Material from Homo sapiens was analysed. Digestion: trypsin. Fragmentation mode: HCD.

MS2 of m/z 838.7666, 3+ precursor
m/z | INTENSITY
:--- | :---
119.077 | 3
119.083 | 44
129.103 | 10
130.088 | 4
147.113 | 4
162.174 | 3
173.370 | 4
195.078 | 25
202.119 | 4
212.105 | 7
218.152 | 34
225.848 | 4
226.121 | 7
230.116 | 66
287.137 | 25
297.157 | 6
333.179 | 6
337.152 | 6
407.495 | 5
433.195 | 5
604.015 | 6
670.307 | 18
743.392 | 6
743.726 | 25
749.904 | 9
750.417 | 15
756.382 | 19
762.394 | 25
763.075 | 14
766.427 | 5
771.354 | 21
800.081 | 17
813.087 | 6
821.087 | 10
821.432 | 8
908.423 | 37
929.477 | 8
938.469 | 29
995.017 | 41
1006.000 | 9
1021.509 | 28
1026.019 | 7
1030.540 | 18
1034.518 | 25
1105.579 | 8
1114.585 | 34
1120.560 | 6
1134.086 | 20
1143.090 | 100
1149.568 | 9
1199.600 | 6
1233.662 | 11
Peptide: TQGPAALFDDHKLVLHTSSYDAK
Assignment confidence: 99%
Alternative assignments: none
Molecular formula: C112H172N30O36
Calculated monoisotopic mass: 2513.2551 Da
Error: +9.1 ppm
Explained intensity: 68%
Backbone bonds with an ion: 15 of 22
Protein match: Protein-arginine deiminase type-3 (PADI3, Q9ULW8)
Location: 187-209
Organism: Homo sapiens
Peak assignments: 1143.090 y21++; 230.116 b2+; 995.017 y17++; 908.423 y8+; 218.152 y2+; 1114.585 y20++; 938.469 y16++; 1021.509 y9+; 287.137 b3+; 762.394 y21+++; 771.354 y7+; 1134.086 y21-H2O++; 1030.540 y18++; 670.307 y6+; 1233.662 y11+; 129.103 y1-H2O+; 749.904 y13++; 929.477 y16-H2O++; 1105.579 y20-H2O++; 226.121 internal GPA; 212.105 b2-H2O+; 1120.560 y10+; 333.179 y3+; 297.157 internal GPAA; 743.392 y20+++; 202.119 a2+; 130.088 y1-NH3+; 147.113 y1+